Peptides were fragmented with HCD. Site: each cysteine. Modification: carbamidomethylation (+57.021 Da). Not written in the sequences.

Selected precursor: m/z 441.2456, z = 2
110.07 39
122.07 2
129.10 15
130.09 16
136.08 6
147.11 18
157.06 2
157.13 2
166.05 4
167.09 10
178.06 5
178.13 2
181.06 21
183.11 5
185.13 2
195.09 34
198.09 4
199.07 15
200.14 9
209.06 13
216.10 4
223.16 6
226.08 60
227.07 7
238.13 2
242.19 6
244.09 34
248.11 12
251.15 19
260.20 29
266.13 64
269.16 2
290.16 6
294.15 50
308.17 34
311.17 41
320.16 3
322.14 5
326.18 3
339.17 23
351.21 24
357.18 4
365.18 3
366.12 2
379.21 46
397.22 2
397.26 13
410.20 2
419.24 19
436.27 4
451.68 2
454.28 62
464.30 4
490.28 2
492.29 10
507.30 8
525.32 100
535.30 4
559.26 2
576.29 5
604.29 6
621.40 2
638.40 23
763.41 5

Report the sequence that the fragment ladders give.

Precursor m/z 441.2456, charge 2+, neutral mass 880.477 Da.

Take water plus a proton (19.018) as the start and read the y series from the C-terminus:
y1 147.11: +128.09 = K
y2 260.20: +113.09 = L/I
y3 397.26: +137.06 = H
y4 454.28: +57.02 = G
y5 525.32: +71.04 = A
y6 638.40: +113.08 = L/I
Gap between the last y ion and the whole peptide (MH+): 243.08 = a mass that would fit D + Q, or E + N, or G + W

b series, reading in from the N-terminus, initial value a proton (1.007):
b2 244.09: +243.08 = a mass that would fit D + Q, or E + N, or G + W
b3 357.18: +113.09 = L/I

Result: [243.08 Da]LAGHLK, incomplete where a mass is shown. L = Leu or Ile.

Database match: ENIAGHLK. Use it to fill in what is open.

Gap 243.08 -> EN (243.086)
Peptide mass: 880.477 Da (calculated).

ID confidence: very strong, 99%
Peak identities: 147.11: y1, 260.20: y2, 397.26: y3, 454.28: y4, 525.32: y5, 638.40: y6, 244.09: b2, 357.18: b3, 129.10: y1-H2O, 130.09: y1-NH3, 242.19: y2-H2O, 436.27: y4-H2O, 226.08: b2-H2O, 227.07: b2-NH3, 339.17: b3-H2O, 410.20: b4-H2O, 604.29: b6-H2O, 216.10: a2, 157.13: IA-CO internal, 167.09: GH-CO internal, 185.13: IA internal, 195.09: GH internal, 223.16: HL-CO internal, 251.15: HL internal, 266.13: AGH internal, 308.17: GHL internal, 379.21: IAGH internal, 110.07: imm. H